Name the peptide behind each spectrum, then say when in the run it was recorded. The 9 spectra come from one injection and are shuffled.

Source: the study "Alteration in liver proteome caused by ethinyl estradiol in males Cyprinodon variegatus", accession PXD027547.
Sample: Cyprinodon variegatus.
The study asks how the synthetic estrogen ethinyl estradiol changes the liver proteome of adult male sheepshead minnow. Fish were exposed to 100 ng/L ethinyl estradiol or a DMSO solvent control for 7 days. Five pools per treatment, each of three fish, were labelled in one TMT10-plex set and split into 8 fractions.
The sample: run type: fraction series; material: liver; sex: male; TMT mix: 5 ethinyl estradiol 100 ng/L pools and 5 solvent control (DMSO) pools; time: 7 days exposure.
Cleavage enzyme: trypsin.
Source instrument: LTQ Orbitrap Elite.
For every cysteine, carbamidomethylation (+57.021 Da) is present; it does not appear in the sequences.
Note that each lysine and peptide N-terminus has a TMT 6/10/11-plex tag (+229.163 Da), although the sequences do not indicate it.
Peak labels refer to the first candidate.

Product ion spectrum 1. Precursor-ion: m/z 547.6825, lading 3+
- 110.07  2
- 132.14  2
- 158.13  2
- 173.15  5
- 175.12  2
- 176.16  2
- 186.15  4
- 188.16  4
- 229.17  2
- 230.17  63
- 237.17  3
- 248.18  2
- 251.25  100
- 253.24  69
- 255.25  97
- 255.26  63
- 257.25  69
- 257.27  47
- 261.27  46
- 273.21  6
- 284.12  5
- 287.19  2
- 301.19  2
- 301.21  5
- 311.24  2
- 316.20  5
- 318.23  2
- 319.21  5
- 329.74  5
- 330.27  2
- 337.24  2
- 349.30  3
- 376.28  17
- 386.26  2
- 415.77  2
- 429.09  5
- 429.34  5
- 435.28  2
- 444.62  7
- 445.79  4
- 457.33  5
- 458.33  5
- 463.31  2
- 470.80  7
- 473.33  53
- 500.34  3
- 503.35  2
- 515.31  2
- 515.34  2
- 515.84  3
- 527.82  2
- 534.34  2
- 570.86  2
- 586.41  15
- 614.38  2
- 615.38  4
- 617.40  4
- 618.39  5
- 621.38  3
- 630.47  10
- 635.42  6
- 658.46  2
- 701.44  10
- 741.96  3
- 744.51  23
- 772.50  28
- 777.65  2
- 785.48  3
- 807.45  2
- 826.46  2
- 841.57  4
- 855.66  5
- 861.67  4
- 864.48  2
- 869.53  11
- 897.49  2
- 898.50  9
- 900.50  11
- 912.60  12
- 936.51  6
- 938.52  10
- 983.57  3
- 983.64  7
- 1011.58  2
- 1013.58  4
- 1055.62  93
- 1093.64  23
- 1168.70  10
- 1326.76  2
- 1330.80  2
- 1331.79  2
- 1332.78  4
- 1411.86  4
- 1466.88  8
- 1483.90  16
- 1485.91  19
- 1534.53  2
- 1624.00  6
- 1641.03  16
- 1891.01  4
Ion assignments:
| m/z | ion |
|---|---|
| 376.28 | y1 |
| 473.33 | y2 |
| 237.17 | y2 2+ |
| 586.41 | y3 |
| 701.44 | y4 |
| 869.53 | y6 |
| 983.57 | y7 |
| 301.21 | b1 |
| 658.46 | b2 |
| 329.74 | b2 2+ |
| 772.50 | b3 |
| 435.28 | b4 2+ |
| 470.80 | b5 2+ |
| 1055.62 | b6 |
| 1168.70 | b7 |
| 273.21 | a1 |
| 630.47 | a2 |
| 744.51 | a3 |
| 1641.03 | precursor |
| 284.12 | internal-PAD |
| 230.17 | whole tag |
Best match: AKNPADLPK
Probability correct: 99%
Lower-ranked matches: none in contention
tR = 71.3 min

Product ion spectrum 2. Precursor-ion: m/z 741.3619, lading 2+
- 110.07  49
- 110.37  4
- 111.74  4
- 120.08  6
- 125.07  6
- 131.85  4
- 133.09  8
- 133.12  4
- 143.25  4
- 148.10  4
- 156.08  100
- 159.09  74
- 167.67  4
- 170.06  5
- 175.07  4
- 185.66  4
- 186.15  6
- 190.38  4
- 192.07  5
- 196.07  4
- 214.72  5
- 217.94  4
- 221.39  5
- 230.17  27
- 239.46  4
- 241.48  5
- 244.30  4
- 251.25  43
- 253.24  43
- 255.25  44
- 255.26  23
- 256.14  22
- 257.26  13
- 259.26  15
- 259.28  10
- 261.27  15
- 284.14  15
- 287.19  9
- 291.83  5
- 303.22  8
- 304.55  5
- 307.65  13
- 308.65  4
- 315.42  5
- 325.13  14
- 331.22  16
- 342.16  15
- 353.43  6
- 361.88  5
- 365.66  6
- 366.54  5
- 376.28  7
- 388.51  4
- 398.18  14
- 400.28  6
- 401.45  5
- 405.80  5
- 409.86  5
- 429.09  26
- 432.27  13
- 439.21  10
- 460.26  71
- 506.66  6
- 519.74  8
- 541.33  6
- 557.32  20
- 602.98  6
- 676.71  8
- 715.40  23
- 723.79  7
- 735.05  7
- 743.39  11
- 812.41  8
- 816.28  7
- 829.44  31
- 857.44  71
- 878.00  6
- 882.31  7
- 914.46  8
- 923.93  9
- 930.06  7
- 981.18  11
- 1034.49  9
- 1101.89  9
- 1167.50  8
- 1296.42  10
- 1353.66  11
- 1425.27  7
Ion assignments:
| m/z | ion |
|---|---|
| 156.08 | y1 |
| 342.16 | y2 |
| 439.21 | y3 |
| 331.22 | b1 |
| 460.26 | b2 |
| 557.32 | b3 |
| 743.39 | b4 |
| 857.44 | b5 |
| 303.22 | a1 |
| 432.27 | a2 |
| 715.40 | a4 |
| 829.44 | a5 |
| 398.18 | internal-PWN |
| 110.07 | imm. H |
| 159.09 | imm. W |
| 230.17 | whole tag |
Best match: TEPWNWPWH
Probability correct: 99%
Lower-ranked matches: none in contention
tR = 153.5 min

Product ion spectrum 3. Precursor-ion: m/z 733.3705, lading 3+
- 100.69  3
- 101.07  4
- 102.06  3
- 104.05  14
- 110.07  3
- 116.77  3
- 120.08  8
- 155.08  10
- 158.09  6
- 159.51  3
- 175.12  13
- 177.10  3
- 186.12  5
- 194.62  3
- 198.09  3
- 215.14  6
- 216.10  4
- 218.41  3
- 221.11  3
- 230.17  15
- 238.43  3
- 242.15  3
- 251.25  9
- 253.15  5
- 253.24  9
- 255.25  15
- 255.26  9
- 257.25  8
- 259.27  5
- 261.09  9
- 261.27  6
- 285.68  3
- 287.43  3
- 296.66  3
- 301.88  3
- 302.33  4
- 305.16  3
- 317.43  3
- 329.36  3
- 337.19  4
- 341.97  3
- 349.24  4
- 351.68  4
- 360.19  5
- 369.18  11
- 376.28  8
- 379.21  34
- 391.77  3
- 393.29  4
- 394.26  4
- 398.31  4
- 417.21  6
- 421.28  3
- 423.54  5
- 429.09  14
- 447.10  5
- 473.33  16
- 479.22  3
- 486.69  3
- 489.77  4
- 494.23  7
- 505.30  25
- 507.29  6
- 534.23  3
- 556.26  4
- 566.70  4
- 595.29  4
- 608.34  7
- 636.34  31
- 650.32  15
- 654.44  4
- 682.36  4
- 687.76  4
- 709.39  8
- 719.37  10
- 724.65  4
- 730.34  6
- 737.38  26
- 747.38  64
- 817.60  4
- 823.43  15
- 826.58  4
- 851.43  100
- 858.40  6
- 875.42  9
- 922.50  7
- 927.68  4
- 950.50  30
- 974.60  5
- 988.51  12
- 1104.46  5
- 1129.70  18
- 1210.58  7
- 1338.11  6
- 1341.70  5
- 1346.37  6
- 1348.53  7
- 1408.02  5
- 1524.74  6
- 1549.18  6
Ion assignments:
| m/z | ion |
|---|---|
| 175.12 | y1 |
| 379.21 | y3 |
| 494.23 | y4 |
| 650.32 | y6 |
| 747.38 | y7 |
| 505.30 | b2 |
| 636.34 | b3 |
| 737.38 | b4 |
| 851.43 | b5 |
| 950.50 | b6 |
| 1210.58 | b8 |
| 158.09 | y1-NH3 |
| 305.16 | y2-NH3 |
| 730.34 | y7-NH3 |
| 858.40 | y8-NH3 |
| 719.37 | b4-H2O |
| 349.24 | a1 |
| 608.34 | a3 |
| 709.39 | a4 |
| 823.43 | a5 |
| 922.50 | a6 |
| 155.08 | internal-PG |
| 198.09 | internal-TN-H2O |
| 216.10 | internal-TN |
| 242.15 | internal-LQ |
| 261.09 | internal-ME |
| 369.18 | internal-PGVN[Deamidated] |
| 101.07 | imm. Q |
| 102.06 | imm. E |
| 104.05 | imm. M |
| 120.08 | imm. F |
| 230.17 | whole tag |
Best match: FQMTNVMELQPGVN[Deamidated]GFR
Probability correct: 99%
Lower-ranked matches: none in contention
tR = 160.4 min

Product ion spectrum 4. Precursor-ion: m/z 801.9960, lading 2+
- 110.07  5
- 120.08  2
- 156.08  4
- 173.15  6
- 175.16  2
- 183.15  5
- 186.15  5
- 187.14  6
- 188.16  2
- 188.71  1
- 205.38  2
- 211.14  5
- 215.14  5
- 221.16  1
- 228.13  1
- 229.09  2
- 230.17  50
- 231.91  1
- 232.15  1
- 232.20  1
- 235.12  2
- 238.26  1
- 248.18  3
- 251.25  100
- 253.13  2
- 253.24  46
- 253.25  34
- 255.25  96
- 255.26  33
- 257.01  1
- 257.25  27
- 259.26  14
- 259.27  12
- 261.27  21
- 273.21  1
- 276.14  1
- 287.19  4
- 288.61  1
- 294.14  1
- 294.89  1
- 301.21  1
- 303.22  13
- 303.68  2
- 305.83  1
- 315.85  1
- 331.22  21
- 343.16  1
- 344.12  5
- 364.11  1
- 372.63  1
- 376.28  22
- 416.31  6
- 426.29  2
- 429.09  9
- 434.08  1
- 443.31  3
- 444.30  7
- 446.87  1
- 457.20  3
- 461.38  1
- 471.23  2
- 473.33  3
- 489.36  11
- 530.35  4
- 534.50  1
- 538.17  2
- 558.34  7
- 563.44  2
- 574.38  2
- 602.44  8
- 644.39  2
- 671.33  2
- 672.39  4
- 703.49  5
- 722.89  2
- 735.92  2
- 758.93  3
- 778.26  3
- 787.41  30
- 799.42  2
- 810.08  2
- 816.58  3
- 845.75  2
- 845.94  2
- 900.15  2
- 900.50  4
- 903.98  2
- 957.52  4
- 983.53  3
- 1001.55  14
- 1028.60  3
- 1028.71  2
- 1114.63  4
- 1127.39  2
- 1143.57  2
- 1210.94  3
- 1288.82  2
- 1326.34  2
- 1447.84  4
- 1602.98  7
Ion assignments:
| m/z | ion |
|---|---|
| 376.28 | y1 |
| 489.36 | y2 |
| 602.44 | y3 |
| 703.49 | y4 |
| 816.58 | y5 |
| 331.22 | b1 |
| 444.30 | b2 |
| 558.34 | b3 |
| 672.39 | b4 |
| 787.41 | b5 |
| 900.50 | b6 |
| 1001.55 | b7 |
| 1114.63 | b8 |
| 426.29 | b2-H2O |
| 303.22 | a1 |
| 416.31 | a2 |
| 530.35 | a3 |
| 644.39 | a4 |
| 1602.98 | precursor |
| 343.16 | internal-NDI |
| 344.12 | internal-NND |
| 457.20 | internal-INND |
| 230.17 | whole tag |
Best match: TINNDITLIK
Probability correct: 95%
Lower-ranked matches: none in contention
tR = 120.2 min

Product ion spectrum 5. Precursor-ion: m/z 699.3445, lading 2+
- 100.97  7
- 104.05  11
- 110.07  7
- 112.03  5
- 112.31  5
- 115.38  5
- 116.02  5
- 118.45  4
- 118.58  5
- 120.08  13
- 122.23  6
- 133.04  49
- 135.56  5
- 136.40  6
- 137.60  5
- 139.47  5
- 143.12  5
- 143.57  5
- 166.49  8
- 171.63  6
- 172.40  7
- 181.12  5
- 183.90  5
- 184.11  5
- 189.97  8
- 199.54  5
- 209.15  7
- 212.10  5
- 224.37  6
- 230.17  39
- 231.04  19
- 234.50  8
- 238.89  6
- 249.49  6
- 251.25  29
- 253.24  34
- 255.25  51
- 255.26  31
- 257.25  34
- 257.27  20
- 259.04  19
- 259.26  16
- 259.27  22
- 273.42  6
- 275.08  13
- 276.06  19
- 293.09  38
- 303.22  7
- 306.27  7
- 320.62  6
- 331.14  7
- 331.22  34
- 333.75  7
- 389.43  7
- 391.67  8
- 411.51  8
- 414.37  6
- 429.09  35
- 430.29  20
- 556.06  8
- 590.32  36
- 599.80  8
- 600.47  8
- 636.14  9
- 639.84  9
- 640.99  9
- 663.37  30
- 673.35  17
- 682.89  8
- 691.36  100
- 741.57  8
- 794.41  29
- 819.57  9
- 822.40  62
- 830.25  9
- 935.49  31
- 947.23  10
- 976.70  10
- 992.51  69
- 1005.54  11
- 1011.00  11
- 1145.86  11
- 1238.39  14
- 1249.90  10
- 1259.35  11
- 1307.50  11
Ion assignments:
| m/z | ion |
|---|---|
| 293.09 | y2 |
| 331.22 | b1 |
| 430.29 | b2 |
| 590.32 | b3 |
| 691.36 | b4 |
| 822.40 | b5 |
| 935.49 | b6 |
| 992.51 | b7 |
| 275.08 | y2-H2O |
| 276.06 | y2-NH3 |
| 673.35 | b4-H2O |
| 303.22 | a1 |
| 663.37 | a4 |
| 794.41 | a5 |
| 331.14 | internal-GLC |
| 104.05 | imm. M |
| 133.04 | imm. C(cam) |
| 230.17 | whole tag |
Best match: TVCTMLGLCN
Probability correct: 99%
Lower-ranked matches: none in contention
tR = 149.1 min

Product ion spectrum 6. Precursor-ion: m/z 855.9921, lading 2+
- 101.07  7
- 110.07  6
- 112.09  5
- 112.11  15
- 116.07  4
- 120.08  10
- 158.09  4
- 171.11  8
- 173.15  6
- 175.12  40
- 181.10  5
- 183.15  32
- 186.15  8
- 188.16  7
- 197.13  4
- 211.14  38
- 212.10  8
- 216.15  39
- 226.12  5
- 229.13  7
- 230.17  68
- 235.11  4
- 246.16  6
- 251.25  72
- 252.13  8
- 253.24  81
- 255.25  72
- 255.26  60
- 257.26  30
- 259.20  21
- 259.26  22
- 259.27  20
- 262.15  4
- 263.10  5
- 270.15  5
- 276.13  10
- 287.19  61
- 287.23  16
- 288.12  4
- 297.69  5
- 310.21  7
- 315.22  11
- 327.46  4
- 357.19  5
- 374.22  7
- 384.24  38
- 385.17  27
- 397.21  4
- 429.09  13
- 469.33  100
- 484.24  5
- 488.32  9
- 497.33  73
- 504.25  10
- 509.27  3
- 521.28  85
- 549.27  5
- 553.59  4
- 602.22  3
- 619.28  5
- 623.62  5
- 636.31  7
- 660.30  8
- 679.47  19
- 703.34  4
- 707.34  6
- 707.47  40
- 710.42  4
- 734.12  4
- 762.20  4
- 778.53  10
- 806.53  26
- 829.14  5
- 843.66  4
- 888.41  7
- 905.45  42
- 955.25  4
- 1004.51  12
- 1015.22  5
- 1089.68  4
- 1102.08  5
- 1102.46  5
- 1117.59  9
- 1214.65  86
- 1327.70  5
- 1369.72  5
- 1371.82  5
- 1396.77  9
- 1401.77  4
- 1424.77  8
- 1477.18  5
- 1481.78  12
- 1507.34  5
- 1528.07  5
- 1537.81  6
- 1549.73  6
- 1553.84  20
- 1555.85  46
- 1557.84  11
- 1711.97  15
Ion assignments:
| m/z | ion |
|---|---|
| 175.12 | y1 |
| 246.16 | y2 |
| 374.22 | y3 |
| 521.28 | y4 |
| 636.31 | y5 |
| 707.34 | y6 |
| 905.45 | y8 |
| 1004.51 | y9 |
| 1117.59 | y10 |
| 1214.65 | y11 |
| 287.19 | b1 |
| 384.24 | b2 |
| 497.33 | b3 |
| 707.47 | b5 |
| 806.53 | b6 |
| 158.09 | y1-NH3 |
| 229.13 | y2-NH3 |
| 357.19 | y3-NH3 |
| 619.28 | y5-NH3 |
| 888.41 | y8-NH3 |
| 259.20 | a1 |
| 469.33 | a3 |
| 679.47 | a5 |
| 778.53 | a6 |
| 183.15 | internal-PI-CO |
| 197.13 | internal-VP |
| 211.14 | internal-PI |
| 235.11 | internal-DF-CO |
| 252.13 | internal-PTA-H2O |
| 263.10 | internal-DF |
| 270.15 | internal-PTA |
| 276.13 | internal-FQ |
| 288.12 | internal-TAD |
| 310.21 | internal-PIV |
| 385.17 | internal-PTAD |
| 660.30 | internal-PTADFQ |
| 101.07 | imm. Q |
| 112.09 | imm. R-NH3 |
| 120.08 | imm. F |
| 230.17 | whole tag |
Best match: GPIPIVPTADFQAR
Probability correct: 99%
Lower-ranked matches: none in contention
tR = 134.4 min

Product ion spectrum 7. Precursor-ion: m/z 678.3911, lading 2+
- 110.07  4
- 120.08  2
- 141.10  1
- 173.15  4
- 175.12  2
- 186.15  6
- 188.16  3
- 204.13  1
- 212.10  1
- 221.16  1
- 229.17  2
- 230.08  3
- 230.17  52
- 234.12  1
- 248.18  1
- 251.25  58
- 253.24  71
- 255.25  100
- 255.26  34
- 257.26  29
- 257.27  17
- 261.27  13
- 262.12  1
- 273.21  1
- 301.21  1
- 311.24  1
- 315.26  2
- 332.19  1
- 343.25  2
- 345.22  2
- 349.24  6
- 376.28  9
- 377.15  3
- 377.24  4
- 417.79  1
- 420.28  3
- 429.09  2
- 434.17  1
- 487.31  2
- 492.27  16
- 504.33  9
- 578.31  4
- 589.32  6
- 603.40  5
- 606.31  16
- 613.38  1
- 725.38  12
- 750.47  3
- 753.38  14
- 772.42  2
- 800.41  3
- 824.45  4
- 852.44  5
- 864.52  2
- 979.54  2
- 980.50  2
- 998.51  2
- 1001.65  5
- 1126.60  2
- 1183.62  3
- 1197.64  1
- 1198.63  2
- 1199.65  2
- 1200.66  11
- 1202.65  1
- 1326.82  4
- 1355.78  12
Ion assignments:
| m/z | ion |
|---|---|
| 376.28 | y1 |
| 504.33 | y2 |
| 603.40 | y3 |
| 750.47 | y4 |
| 864.52 | y5 |
| 979.54 | y6 |
| 377.24 | b1 |
| 492.27 | b2 |
| 606.31 | b3 |
| 753.38 | b4 |
| 852.44 | b5 |
| 980.50 | b6 |
| 487.31 | y2-NH3 |
| 349.24 | a1 |
| 578.31 | a3 |
| 725.38 | a4 |
| 824.45 | a5 |
| 1355.78 | precursor |
| 120.08 | imm. F |
| 230.17 | whole tag |
Best match: FN[Deamidated]NFVQK
Probability correct: 99%
Lower-ranked matches: none in contention
tR = 112.5 min

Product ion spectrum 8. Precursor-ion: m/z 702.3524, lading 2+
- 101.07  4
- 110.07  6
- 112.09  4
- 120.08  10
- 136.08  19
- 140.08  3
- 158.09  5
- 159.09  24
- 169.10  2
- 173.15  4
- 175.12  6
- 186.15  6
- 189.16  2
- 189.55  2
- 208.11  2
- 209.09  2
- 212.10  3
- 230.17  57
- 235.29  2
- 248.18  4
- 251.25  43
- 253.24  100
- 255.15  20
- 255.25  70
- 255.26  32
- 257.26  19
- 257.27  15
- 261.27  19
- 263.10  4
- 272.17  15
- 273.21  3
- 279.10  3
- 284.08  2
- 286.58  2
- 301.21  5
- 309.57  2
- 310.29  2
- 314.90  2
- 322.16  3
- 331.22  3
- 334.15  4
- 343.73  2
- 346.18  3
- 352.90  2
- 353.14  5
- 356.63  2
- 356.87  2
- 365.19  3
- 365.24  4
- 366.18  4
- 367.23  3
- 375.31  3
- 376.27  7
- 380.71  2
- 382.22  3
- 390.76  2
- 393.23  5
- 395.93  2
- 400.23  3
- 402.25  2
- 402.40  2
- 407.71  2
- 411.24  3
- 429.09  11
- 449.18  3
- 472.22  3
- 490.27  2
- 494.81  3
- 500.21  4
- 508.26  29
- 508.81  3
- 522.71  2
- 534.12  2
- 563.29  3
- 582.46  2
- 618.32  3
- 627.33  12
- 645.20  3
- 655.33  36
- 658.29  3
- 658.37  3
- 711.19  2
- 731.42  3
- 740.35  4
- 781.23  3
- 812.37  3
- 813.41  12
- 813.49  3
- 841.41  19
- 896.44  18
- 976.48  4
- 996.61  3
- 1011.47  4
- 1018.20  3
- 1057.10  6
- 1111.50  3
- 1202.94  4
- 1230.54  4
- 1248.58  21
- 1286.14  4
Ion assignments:
| m/z | ion |
|---|---|
| 175.12 | y1 |
| 272.17 | y2 |
| 400.23 | y3 |
| 563.29 | y4 |
| 896.44 | y6 |
| 1011.47 | y7 |
| 393.23 | b1 |
| 508.26 | b2 |
| 655.33 | b3 |
| 841.41 | b4 |
| 158.09 | y1-NH3 |
| 255.15 | y2-NH3 |
| 382.22 | y3-H2O |
| 365.24 | a1 |
| 627.33 | a3 |
| 813.41 | a4 |
| 449.18 | internal-DFW |
| 101.07 | imm. Q |
| 112.09 | imm. R-NH3 |
| 120.08 | imm. F |
| 136.08 | imm. Y |
| 159.09 | imm. W |
| 230.17 | whole tag |
Best match: YDFWYQPR
Probability correct: 99%
Lower-ranked matches: none in contention
tR = 129.3 min

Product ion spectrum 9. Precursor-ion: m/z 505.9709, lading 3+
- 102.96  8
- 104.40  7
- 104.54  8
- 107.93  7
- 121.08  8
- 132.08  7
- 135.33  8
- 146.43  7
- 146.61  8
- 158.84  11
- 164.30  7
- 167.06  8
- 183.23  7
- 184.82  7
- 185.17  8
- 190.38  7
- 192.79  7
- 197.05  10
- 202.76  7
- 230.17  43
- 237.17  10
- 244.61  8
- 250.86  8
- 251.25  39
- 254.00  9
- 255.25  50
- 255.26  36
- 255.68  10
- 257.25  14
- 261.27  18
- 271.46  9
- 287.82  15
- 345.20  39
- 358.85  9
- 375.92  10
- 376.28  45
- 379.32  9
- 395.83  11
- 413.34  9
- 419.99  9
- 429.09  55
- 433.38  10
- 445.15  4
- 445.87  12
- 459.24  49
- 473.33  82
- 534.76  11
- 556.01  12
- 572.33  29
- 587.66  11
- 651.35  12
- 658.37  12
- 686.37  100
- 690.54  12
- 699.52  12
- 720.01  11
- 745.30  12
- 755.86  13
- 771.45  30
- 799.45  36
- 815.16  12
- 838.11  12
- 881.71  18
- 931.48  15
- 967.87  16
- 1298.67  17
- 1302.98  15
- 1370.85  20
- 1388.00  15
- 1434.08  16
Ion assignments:
| m/z | ion |
|---|---|
| 376.28 | y1 |
| 473.33 | y2 |
| 237.17 | y2 2+ |
| 345.20 | b1 |
| 459.24 | b2 |
| 572.33 | b3 |
| 686.37 | b4 |
| 799.45 | b5 |
| 658.37 | a4 |
| 771.45 | a5 |
| 230.17 | whole tag |
Best match: N[Deamidated]NLNLLMPK
Probability correct: 98%
Lower-ranked matches: none in contention
tR = 137.1 min